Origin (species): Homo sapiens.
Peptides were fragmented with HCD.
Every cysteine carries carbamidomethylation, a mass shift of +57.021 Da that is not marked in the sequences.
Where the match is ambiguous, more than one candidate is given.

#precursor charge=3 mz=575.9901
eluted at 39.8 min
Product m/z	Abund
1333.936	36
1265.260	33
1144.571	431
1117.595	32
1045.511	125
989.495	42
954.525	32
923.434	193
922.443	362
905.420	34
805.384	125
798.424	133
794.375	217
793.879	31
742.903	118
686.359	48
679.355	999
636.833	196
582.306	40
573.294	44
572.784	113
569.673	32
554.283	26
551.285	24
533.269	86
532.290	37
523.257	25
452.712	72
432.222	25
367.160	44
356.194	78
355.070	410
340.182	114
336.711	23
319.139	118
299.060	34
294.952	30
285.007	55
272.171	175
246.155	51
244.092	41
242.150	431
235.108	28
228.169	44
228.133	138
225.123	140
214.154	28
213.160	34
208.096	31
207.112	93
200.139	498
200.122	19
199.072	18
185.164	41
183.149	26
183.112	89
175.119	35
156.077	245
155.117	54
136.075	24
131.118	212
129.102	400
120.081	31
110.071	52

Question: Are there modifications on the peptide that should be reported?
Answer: No modification to report.

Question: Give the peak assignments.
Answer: H immonium 110.07 | Y immonium 136.08 | y1 156.08 | a2 214.15 | b2-NH3 225.12 | b2 242.15 | y2 319.14 | y3 432.22 | y4 533.27 | y10 2+ 572.78 | y11 2+ 636.83 | y12 2+ 686.36 | y13 2+ 742.90 | y14-NH3 2+ 798.42 | y7 805.38 | y10 1144.57

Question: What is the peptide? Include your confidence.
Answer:
1. LQIVKPLEGSQTLYH	99%

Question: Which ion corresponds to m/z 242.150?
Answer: The peak at m/z 242.150 is b2: the first 2 residues (LQ), charge 1+.

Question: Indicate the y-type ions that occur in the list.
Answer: y1, y2, y3, y4, y7, y10, y11, y12 and y13.

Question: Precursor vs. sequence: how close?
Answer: The m/z calculates to 575.9893, so the error is +1.4 ppm.

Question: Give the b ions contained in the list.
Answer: b2.